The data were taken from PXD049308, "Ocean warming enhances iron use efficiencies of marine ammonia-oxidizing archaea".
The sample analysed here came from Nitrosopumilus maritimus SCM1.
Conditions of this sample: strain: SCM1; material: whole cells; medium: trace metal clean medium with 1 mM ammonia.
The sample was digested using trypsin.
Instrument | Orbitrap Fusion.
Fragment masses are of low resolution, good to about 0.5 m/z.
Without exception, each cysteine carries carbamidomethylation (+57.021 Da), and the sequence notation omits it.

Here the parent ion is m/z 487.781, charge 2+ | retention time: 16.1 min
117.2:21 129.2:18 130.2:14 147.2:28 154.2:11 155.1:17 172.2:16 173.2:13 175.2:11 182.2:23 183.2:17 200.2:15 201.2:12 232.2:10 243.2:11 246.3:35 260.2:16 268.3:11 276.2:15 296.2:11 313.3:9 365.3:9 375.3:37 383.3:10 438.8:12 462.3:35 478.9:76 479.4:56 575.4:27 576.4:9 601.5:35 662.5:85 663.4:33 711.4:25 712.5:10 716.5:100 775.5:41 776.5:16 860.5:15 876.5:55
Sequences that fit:
1. QAISLSEVK | 99%
PTMs: none; Chemical formula: C42H75N11O15; Residues whose order the peaks leave open: Q1-A2
Assigned peaks:
m/z 129.2: y_1-H2O
m/z 147.2: y_1
m/z 172.2: a_2
m/z 182.2: b_2-H2O
m/z 200.2: b_2
m/z 246.3: y_2
m/z 296.2: b_3-NH3
m/z 313.3: b_3
m/z 375.3: y_3
m/z 383.3: b_4-NH3
m/z 462.3: y_4
m/z 478.9: p-H2O^2
m/z 575.4: y_5
m/z 576.4: y_5 M+1
m/z 662.5: y_6
m/z 663.4: y_6 M+1
m/z 711.4: b_7-H2O
m/z 775.5: y_7
m/z 776.5: y_7 M+1